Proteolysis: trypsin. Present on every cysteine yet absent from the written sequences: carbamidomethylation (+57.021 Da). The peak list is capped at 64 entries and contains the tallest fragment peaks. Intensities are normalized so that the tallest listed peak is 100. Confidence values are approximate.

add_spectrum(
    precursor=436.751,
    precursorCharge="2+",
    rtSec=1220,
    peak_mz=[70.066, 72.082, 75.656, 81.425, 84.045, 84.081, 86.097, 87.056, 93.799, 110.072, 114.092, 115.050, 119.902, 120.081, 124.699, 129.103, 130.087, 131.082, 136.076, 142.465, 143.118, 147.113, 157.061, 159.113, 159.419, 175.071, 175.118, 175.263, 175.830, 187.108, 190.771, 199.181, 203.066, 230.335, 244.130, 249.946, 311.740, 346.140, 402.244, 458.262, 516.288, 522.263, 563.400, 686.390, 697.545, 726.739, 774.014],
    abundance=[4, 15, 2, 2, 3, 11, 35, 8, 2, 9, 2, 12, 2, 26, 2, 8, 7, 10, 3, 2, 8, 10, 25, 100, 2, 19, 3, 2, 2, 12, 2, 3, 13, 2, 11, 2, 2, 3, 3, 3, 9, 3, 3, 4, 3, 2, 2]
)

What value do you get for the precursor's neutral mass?
871.487 Da, found by subtracting 1.00728 from the m/z and multiplying the difference by 2.

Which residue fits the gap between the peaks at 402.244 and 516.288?
Observed 114.044, residue mass 114.043, matched to asparagine (N).

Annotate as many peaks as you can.
immonium V 72.082
immonium L/I 86.097
immonium N 87.056
int(GG) 115.050
a2 159.113
y1 175.118
b2 187.108
b3 244.130
y4 402.244
y5 516.288
y7 686.390

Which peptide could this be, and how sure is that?
#1 SVGLNGGLR [98%]

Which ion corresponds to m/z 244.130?
The ion at m/z 244.130 is b3, corresponding to the first 3 residues (SVG), charge 1+.

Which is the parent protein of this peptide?
Ribosome maturation factor RimM (rimM, O25767, Helicobacter pylori), residues 13 to 21.

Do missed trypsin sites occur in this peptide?
No missed cleavages.